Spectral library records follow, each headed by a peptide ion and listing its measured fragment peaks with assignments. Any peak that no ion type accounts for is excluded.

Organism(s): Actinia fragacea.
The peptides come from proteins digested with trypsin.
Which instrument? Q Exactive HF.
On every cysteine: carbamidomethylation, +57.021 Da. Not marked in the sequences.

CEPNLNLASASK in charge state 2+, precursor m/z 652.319
102.055  0.08 (imm. E)
129.102  0.32 (y(1)-H2O)
130.086  0.09 (y(1)-NH3)
133.043  0.33 (a(1))
147.112  0.25 (y(1))
234.144  0.14 (y(2))
262.085  1.00 (a(2))
272.069  0.07 (b(2)-H2O)
290.080  0.52 (b(2))
299.170  0.07 (internal NLA)
325.186  0.13 (internal PNL)
392.212  0.12 (y(4))
439.228  0.13 (internal PNLN)
463.250  0.27 (y(5))
499.269  0.08 (y(10)-NH3^2)
507.782  0.38 (y(10)^2)
552.311  0.10 (internal PNLNL)
576.332  0.13 (y(6))
690.377  0.24 (y(7))
803.461  0.25 (y(8))
917.506  0.19 (y(9))
1014.555  0.97 (y(10))
P(correct): 99%

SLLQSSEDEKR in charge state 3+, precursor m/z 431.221
101.071  0.04 (imm. Q)
102.055  0.07 (imm. E)
147.076  0.02 (internal SS-CO)
173.128  1.00 (a(2))
175.071  0.02 (internal SS)
175.119  0.17 (y(1))
183.112  0.05 (b(2)-H2O)
198.086  0.02 (internal QS-H2O)
201.123  0.26 (b(2))
207.626  0.03 (y(3)-H2O^2)
216.097  0.03 (internal QS)
242.149  0.14 (internal LQ)
303.213  0.12 (y(2))
329.182  0.02 (internal LQS)
382.181  0.06 (y(6)^2)
416.692  0.02 (y(7)-H2O^2)
425.698  0.13 (y(7)^2)
480.722  0.22 (y(8)-H2O^2)
481.215  0.31 (y(8)-NH3^2)
489.726  0.04 (y(8)^2)
546.268  0.07 (y(9)^2)
547.282  0.09 (y(4))
676.325  0.06 (y(5))
763.354  0.12 (y(6))
832.377  0.02 (y(7)-H2O)
850.388  0.45 (y(7))
961.421  0.05 (y(8)-NH3)
978.443  0.02 (y(8))
P(correct): 99%

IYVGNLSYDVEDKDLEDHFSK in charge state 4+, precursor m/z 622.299
102.055  0.09 (imm. E)
110.071  0.11 (imm. H)
120.080  0.38 (imm. F)
129.102  0.26 (y(1)-H2O)
136.075  1.00 (imm. Y)
144.076  0.06 (internal GN-CO)
147.112  0.13 (y(1))
157.096  0.10 (internal VG)
172.071  0.13 (internal GN)
201.123  0.12 (internal LS)
234.144  0.07 (y(2))
244.128  0.09 (internal DK)
249.158  0.75 (a(2))
271.138  0.15 (internal VGN)
277.153  0.30 (b(2))
285.153  0.08 (internal GNL)
366.126  0.08 (internal SYD)
376.221  0.07 (b(3))
381.211  0.08 (y(3))
518.268  0.14 (y(4))
731.339  0.07 (y(12)^2)
788.852  0.17 (y(13)^2)
789.355  0.18 (y(13)^2 isotope)
870.386  0.19 (y(14)^2)
875.414  0.09 (y(7))
913.899  0.38 (y(15)^2)
990.444  0.09 (y(8))
1047.467  0.07 (y(18)-NH3^2)
1055.970  0.13 (y(18)^2)
1118.539  0.07 (y(9))
1233.561  0.11 (y(10))
P(correct): 99%

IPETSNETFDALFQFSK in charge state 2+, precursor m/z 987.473
120.080  0.65 (imm. F)
129.102  0.45 (y(1)-H2O)
183.149  0.28 (a(2))
199.107  0.32 (internal PE-CO)
211.143  0.50 (b(2))
227.101  0.59 (internal PE)
234.144  0.28 (y(2))
328.149  0.56 (internal PET)
340.186  0.19 (b(3))
381.211  0.65 (y(3))
492.244  0.24 (y(4)-NH3)
509.267  0.66 (y(4))
529.220  0.20 (internal PETSN)
656.336  0.57 (y(5))
658.263  0.28 (internal PETSNE)
769.419  0.28 (y(6))
840.453  0.49 (y(7))
921.922  0.46 (y(16)-H2O^2)
930.930  0.50 (y(16)^2)
931.429  1.00 (y(16)^2 isotope)
955.478  0.36 (y(8))
1102.543  0.29 (y(9))
1203.589  0.79 (y(10))
1332.637  0.41 (y(11))
1447.678  0.36 (b(13)-H2O)
1533.703  0.59 (y(13))
1763.799  0.31 (y(15))
P(correct): 90%

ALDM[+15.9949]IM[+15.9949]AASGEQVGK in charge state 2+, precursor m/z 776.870
101.071  0.14 (imm. Q)
129.102  0.24 (y(1)-H2O)
147.112  0.16 (y(1))
157.133  0.41 (a(2))
185.128  0.22 (b(2))
186.123  0.10 (y(2)-H2O)
204.134  0.70 (y(2))
233.129  0.21 (internal M[+15.9949]I-CO)
261.124  0.11 (internal M[+15.9949]I)
263.069  0.65 (internal DM[+15.9949])
297.119  0.09 (internal GEQ-H2O)
300.155  0.62 (b(3))
303.202  0.35 (y(3))
315.129  0.09 (internal GEQ)
376.153  0.34 (internal LDM[+15.9949])
414.234  0.12 (y(4)-NH3)
431.260  0.23 (y(4))
447.189  0.60 (b(4))
496.275  0.13 (b(5)-CH4SO)
523.187  0.09 (internal DM[+15.9949]IM[+15.9949])
553.775  0.10 (y(11)^2)
617.325  0.34 (y(6))
643.310  0.16 (b(6)-CH4SO)
704.356  0.69 (y(7))
707.305  0.08 (b(6))
714.345  0.11 (b(7)-CH4SO)
744.870  0.26 (precursor-CH4SO^2)
785.382  0.13 (b(8)-CH4SO)
846.430  0.85 (y(9))
929.467  0.62 (y(10)-CH4SO)
993.464  1.00 (y(10))
1042.552  0.26 (y(11)-CH4SO)
1106.551  0.36 (y(11))
1304.604  0.12 (y(13)-CH4SO)
1368.602  0.10 (y(13))
P(correct): 99%